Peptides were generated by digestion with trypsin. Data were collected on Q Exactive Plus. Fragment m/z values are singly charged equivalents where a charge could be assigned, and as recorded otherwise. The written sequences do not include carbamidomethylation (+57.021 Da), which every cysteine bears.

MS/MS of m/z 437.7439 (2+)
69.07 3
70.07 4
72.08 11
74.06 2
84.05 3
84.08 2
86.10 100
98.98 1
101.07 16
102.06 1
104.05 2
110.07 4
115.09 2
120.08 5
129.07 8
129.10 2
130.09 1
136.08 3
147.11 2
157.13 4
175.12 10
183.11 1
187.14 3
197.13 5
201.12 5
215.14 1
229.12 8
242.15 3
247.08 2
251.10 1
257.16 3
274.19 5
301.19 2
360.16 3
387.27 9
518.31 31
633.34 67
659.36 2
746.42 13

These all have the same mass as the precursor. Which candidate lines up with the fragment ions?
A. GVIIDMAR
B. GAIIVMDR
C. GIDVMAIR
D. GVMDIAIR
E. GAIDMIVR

E
Tally of matched b and y ions: 1 for A, 5 for B, 1 for C, 1 for D and 8 for E.

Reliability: 99%
Labelled peaks: 175.12 [y1], 274.19 [y2], 387.27 [y3], 518.31 [y4], 633.34 [y5], 746.42 [y6], 129.07 [b2], 242.15 [b3], 257.16 [y2-NH3], 101.07 [a2], 201.12 [internal ID-CO], 229.12 [internal ID], 247.08 [internal DM], 360.16 [internal IDM], 72.08 [immonium V], 86.10 [immonium L/I], 104.05 [immonium M]